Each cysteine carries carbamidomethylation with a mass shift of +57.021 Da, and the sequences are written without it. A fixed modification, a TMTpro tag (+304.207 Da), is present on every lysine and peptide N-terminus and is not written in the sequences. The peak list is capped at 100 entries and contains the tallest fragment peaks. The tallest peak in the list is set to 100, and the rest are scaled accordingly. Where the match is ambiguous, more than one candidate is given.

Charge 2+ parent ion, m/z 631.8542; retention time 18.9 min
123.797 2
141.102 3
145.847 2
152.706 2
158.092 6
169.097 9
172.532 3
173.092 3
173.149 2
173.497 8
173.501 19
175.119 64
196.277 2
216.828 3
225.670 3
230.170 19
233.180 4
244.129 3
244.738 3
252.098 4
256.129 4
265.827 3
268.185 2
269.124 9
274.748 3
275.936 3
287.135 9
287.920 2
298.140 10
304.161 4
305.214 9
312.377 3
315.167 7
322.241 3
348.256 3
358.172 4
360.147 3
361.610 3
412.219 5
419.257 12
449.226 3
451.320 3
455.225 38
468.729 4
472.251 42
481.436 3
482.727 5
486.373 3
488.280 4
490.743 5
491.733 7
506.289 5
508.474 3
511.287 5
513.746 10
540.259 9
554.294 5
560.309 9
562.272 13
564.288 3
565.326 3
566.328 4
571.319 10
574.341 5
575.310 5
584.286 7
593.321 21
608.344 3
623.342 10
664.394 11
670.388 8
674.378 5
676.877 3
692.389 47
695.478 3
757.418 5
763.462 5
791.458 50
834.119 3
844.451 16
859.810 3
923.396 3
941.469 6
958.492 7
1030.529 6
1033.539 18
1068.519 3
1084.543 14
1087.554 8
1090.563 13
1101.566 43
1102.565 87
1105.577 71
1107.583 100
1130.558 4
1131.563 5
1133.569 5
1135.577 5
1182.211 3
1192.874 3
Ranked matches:
  NSSVVPAER (confidence 99%)
Modifications: only the fixed ones | Molecular formula: C47[13C]7H92N14[15N]2O18 | Theoretical neutral mass: 1261.6951 Da | Precursor error: -1.0 ppm | Matched intensity: 38% | Bond coverage: 7 of 8 | Protein: Receptor-type tyrosine-protein phosphatase gamma (Ptprg, F1LP13) | Residues: 1178-1186 | Taxon: Rattus norvegicus | Measured neutral mass: 1261.694 Da | Order taken from the database: P6-A7
Assignments: y1-NH3 (158.092), y1 (175.119), y2-NH3 (287.135), internal-PAE (298.140), y2 (304.161), whole tag (305.214), y3-NH3 (358.172), b1 (419.257), y4-NH3 (455.225), y4 (472.251), b2-H2O (488.280), b2 (506.289), y5-NH3 (554.294), a3 (565.326), y5 (571.319), b3-H2O (575.310), b3 (593.321), parent-NH3++ (623.342), a4 (664.394), y6 (670.388), b4-H2O (674.378), b4 (692.389), y7 (757.418), a5 (763.462), b5 (791.458), y8 (844.451)

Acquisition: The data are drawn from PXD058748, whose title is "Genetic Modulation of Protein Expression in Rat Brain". In terms of species, the sample is from Rattus norvegicus. The sample: material: whole brain. Protease: trypsin. The peptide ions were fragmented by HCD; the mass spectrometer was Orbitrap Fusion.